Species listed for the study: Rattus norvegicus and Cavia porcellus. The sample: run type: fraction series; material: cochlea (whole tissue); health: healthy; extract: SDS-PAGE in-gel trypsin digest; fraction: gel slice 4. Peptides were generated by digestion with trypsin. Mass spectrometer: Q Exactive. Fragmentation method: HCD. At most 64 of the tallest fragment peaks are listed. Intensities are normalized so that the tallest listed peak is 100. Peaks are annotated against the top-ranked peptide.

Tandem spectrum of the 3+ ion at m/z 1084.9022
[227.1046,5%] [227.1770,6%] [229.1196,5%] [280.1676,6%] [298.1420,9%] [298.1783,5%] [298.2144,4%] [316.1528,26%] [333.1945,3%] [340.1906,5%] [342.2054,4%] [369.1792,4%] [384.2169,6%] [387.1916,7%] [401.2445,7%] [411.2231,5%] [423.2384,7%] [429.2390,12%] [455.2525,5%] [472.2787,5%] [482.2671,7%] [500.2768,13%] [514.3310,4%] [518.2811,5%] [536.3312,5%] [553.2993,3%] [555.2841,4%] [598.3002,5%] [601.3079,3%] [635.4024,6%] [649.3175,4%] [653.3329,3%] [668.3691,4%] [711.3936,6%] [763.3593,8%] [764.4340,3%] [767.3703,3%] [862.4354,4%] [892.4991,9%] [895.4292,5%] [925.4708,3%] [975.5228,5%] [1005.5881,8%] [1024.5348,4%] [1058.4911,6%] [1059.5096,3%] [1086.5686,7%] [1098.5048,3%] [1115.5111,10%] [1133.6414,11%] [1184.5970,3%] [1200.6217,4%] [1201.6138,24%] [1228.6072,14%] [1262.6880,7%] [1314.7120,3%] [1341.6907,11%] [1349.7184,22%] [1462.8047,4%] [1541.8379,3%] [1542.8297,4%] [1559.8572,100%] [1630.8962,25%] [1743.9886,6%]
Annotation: y2 = 333.1945; y4 = 518.2811; y5 = 649.3175; y6 = 763.3593; y7 = 862.4354; y8 = 975.5228; y10 = 1201.6138; y10 2+ = 601.3079; y11 = 1314.7120; b2 = 229.1196; b3 = 342.2054; b4 = 429.2390; b6 = 653.3329; b7 = 767.3703; b8 = 895.4292; b9 = 1058.4911; b10 = 1115.5111; b11 = 1228.6072; b12 = 1341.6907; y9-H2O = 1086.5686; y10-NH3 = 1184.5970; b4-H2O = 411.2231; b10-NH3 = 1098.5048; a4 = 401.2445; int PLS-H2O = 280.1676; int PLS = 298.1783; int IPE = 340.1906; int PELVN = 553.2993; int PLSWN = 598.3002
Assignment: DILSSHNQYGILPLSWNIPELVNMGQWK (firm)
Formula: C149H226N38O42S
Calculated mass: 3251.6438 Da
Intensity explained: 34%
Backbone bonds with an ion: 18 of 27
Protein match: Complement C3 (C3, P01026)
Position in protein: 178-205
Organism: Rattus norvegicus
Precursor neutral mass: 3251.685 Da